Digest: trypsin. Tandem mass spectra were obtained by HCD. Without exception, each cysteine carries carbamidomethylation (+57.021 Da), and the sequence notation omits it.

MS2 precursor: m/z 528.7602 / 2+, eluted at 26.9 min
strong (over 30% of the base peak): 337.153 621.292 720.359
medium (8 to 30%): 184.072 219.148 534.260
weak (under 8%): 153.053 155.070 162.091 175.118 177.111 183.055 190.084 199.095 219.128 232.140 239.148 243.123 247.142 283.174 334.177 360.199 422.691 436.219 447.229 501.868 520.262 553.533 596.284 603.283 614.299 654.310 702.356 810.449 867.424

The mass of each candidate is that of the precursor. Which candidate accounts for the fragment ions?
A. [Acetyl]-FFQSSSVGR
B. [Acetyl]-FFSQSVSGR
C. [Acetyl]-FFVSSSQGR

C: [Acetyl]-FFVSSSQGR. b and y ions that find a matching peak: 6 for A, 6 for B and 11 for C.

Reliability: near certain
Interpreted peaks: 162.091 -> a1 | 175.118 -> y1 | 190.084 -> b1 | 219.148 -> FV-CO internal | 232.140 -> y2 | 247.142 -> FV internal | 334.177 -> FVS internal | 337.153 -> b2 | 360.199 -> y3 | 436.219 -> b3 | 447.229 -> y4 | 534.260 -> y5 | 603.283 -> y6-H2O | 621.292 -> y6 | 720.359 -> y7 | 867.424 -> y8